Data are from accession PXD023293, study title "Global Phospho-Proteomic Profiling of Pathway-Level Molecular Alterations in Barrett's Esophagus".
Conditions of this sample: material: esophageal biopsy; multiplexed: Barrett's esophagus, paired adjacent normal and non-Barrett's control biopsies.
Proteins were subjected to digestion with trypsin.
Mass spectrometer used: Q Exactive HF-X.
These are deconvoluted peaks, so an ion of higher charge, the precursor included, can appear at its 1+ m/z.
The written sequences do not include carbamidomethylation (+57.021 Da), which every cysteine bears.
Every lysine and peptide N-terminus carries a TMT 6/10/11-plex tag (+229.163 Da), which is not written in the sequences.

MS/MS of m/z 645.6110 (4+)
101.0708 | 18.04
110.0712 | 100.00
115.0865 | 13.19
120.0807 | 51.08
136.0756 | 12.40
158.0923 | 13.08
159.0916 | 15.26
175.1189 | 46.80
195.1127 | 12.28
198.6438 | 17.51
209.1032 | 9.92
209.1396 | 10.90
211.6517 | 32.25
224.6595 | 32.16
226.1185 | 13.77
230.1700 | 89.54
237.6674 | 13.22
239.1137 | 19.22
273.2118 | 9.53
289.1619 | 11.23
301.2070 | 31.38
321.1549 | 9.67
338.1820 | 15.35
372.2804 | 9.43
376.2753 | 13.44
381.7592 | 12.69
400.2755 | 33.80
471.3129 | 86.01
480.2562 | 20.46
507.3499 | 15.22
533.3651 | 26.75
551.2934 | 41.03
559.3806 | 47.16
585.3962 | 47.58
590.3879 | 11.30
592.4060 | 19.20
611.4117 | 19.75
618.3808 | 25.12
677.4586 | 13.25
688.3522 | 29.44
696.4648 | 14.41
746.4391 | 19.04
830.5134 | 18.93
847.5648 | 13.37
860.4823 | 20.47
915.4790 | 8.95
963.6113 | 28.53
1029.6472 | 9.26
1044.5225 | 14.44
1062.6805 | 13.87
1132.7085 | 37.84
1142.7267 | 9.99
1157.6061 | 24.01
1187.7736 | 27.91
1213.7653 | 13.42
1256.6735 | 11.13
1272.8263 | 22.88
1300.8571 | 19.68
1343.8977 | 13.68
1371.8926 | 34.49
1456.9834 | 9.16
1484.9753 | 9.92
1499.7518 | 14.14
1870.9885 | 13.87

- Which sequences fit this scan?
  AKGDKIAIWTTECENR, 99%

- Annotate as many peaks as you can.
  {"y1-NH3": 158.0923, "Imm-W": 159.0916, "y1": 175.1189, "cleaved tag": 230.1700, "a1": 273.2118, "y2": 289.1619, "b1": 301.2070, "b4": 830.5134, "p+++": 860.4823, "b5": 1187.7736, "b6": 1300.8571, "a7": 1343.8977, "b7": 1371.8926, "a8": 1456.9834, "b8": 1484.9753}

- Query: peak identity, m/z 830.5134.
  Assignment for m/z 830.5134: b4, i.e. the first 4 residues (AKGD), charge 1+.

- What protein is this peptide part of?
  Eukaryotic translation initiation factor 4E (EIF4E, P06730), residues 158 to 173.

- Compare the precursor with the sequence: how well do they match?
  Against the calculated m/z of 645.6109, the error is +0.1 ppm.